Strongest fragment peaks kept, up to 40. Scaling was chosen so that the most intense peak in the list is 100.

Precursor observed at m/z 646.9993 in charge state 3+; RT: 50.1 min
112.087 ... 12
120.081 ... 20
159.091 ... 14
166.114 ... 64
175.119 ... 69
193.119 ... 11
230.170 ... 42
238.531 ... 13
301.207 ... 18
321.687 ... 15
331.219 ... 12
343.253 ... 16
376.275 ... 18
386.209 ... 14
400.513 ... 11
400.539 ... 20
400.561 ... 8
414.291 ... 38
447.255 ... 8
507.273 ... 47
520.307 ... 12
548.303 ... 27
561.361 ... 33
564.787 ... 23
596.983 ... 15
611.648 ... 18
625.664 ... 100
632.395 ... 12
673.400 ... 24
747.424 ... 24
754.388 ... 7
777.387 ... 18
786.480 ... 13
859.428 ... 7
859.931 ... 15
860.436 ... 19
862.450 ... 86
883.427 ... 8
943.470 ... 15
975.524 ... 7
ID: (tmt)-ALFADDIEEM(ox)VERR [99%]
Mods: a TMT 6/10/11-plex tag on the N-terminus and oxidation on M10
Elemental formula: C80[13C]4H136N21[15N]O28S
Source protein: Zinc phosphodiesterase ELAC protein 2 (Elac2, Q8CGS5)
Organism: Rattus norvegicus
Measured neutral mass: 1937.976 Da
Residues whose order the peaks leave open: I7-E12
Annotated peaks: precursor-CH4SO 3+ = 625.66 | b6 = 862.45 | y1 = 175.12 | y2 2+ = 166.11 | whole tag = 230.17 | b2 = 414.29 | b3 = 561.36 | b5 = 747.42 | Imm-F = 120.08 | b1 = 301.21 | b4 = 632.40 | Imm-R-NH3 = 112.09 | y2 = 331.22

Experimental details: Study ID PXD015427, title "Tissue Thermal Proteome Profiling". Organism of origin: Rattus norvegicus. Thermal proteome profiling is applied to tissues from animals dosed with the histone deacetylase inhibitor panobinostat, and to whole blood, to map proteome-wide thermal stability and organ-specific target and off-target engagement. Samples heated across a temperature range are multiplexed with TMT10 labels, so each run holds several temperature points. Heated tissue or blood lysates processed with modified SP3, trypsin digestion, TMT10 labelling; shotgun LC-MS/MS on Q Exactive and Orbitrap Fusion Lumos. The sample was digested using trypsin. Fragmented using HCD.